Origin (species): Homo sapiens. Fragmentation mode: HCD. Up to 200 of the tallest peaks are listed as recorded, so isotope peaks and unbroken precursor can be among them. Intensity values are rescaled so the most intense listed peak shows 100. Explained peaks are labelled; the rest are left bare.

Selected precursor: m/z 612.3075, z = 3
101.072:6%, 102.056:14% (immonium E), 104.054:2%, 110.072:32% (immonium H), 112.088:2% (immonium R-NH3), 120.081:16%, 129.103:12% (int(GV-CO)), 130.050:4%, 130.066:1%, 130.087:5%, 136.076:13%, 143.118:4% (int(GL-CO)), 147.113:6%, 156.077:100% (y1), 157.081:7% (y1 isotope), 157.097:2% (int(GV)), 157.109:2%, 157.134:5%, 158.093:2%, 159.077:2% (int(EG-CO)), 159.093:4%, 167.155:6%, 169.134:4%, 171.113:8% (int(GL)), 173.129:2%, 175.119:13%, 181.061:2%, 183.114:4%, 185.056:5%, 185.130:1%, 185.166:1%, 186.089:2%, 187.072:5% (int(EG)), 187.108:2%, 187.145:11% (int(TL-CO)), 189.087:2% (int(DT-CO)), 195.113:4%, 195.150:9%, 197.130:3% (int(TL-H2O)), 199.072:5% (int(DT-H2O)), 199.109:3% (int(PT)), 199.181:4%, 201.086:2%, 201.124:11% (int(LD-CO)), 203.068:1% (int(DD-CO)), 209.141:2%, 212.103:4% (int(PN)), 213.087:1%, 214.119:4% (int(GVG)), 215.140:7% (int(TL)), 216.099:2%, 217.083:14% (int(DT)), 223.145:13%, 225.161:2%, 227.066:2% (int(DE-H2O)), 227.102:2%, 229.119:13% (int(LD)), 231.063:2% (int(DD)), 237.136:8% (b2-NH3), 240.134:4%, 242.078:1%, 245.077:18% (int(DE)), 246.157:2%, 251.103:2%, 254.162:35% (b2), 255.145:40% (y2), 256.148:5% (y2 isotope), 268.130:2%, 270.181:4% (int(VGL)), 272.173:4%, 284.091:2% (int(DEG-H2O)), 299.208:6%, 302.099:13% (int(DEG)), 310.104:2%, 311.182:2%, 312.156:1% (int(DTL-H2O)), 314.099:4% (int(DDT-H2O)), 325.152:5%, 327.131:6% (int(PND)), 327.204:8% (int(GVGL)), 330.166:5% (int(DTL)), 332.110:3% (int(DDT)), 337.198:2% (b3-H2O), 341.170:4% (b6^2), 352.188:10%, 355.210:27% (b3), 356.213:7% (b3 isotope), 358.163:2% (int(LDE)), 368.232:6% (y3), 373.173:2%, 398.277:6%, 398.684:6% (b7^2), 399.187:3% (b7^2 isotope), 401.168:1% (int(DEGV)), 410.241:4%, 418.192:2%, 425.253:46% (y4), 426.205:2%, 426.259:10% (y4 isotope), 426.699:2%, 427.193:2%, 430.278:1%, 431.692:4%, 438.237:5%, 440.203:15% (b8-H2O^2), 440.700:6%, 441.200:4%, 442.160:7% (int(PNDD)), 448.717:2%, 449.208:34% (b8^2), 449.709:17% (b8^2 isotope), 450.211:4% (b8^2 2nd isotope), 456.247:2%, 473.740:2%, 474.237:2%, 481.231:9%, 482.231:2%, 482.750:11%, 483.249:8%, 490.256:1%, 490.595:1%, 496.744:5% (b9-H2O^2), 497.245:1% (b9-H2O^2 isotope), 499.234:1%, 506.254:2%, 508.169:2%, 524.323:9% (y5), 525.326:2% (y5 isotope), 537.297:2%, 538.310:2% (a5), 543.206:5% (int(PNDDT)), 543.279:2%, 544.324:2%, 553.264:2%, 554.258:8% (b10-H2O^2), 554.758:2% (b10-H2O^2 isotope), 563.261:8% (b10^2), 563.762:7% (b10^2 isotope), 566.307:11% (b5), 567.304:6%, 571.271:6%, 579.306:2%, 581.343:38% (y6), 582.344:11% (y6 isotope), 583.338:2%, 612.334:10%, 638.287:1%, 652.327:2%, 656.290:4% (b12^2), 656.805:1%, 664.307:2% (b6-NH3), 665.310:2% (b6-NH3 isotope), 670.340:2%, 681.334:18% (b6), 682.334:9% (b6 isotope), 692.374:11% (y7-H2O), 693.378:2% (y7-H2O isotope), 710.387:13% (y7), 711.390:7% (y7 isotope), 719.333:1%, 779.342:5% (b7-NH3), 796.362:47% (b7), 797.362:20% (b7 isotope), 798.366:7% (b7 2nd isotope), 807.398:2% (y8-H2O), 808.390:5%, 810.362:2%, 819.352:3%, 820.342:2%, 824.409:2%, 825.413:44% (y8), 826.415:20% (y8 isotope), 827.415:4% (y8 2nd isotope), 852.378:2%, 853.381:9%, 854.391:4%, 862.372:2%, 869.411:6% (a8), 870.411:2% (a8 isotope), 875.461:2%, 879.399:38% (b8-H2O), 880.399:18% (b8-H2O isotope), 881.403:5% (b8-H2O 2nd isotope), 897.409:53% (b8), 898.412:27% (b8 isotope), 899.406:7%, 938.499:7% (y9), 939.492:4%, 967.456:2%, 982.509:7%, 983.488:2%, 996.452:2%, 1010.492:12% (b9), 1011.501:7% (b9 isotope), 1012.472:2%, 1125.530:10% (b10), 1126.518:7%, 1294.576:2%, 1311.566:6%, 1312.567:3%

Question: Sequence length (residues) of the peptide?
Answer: The peptide has 17 residues.

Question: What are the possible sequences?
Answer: RPTPNDDTLDEGVGLVH - 99%

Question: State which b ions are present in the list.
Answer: b2, b3, b5, b6, b7, b8, b9, b10 and b12.

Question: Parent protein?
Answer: Hydroxymethylglutaryl-CoA synthase, cytoplasmic (HMGCS1, Q01581), residues 469 to 485.

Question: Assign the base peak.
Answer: m/z 156.077 represents y1, namely the last residue (H), charge 1+.